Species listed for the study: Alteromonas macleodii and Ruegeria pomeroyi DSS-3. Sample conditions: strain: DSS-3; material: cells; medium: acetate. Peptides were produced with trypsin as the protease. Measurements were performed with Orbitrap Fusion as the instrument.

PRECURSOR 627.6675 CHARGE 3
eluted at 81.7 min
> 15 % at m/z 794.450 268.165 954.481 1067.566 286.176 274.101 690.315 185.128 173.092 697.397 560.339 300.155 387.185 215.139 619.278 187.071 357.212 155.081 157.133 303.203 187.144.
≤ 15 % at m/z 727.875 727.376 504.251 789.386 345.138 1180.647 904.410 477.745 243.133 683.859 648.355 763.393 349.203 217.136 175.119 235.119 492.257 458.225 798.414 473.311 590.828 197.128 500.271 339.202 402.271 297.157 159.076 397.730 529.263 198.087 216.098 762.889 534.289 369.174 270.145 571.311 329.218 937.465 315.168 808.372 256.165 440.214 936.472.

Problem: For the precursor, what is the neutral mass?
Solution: 1879.981 Da; that is (m/z − 1.00728) times 3.

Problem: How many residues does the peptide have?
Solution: Number of residues: 19.

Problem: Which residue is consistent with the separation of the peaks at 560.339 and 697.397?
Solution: Gap 137.058: histidine (H), residue mass 137.059.

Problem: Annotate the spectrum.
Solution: 303.203 is y3; 402.271 is y4; 473.311 is y5; 560.339 is y6; 697.397 is y7; 349.203 is y7^2; 794.450 is y8; 397.730 is y8^2; 954.481 is y9; 477.745 is y9^2; 1067.566 is y10; 534.289 is y10^2; 1180.647 is y11; 590.828 is y11^2; 683.859 is y13^2; 727.376 is y14^2; 762.889 is y15^2; 798.414 is y16^2; 173.092 is b2; 286.176 is b3; 357.212 is b4; 936.472 is y9-H2O; 155.081 is b2-H2O; 268.165 is b3-H2O; 339.202 is b4-H2O; 329.218 is a4; 157.133 is int(LA-CO); 159.076 is int(AS); 185.128 is int(LA); 187.071 is int(GE); 187.144 is int(TL-CO); 197.128 is int(TL-H2O); 198.087 is int(ASG-H2O); 215.139 is int(TL); 216.098 is int(ASG); 235.119 is int(PH); 243.133 is int(EL); 256.165 is int(LAA); 274.101 is int(SGE); 300.155 is int(GEL); 315.168 is int(SAVG); 345.138 is int(ASGE); 387.185 is int(SGEL); 492.257 is int(PHSAV); 727.875 is y14^2 iso1; 763.393 is y15^2 iso1

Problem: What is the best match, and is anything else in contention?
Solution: ATLAASGELLC(cam)PHSAVGVK [99%]

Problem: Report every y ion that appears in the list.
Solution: y3, y4, y5, y6, y7, y8, y9, y10, y11, y13, y14, y15 and y16.

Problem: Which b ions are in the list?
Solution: b2, b3 and b4.

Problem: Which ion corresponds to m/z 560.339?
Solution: Assignment for m/z 560.339: y6, i.e. the last 6 residues (SAVGVK), charge 1+.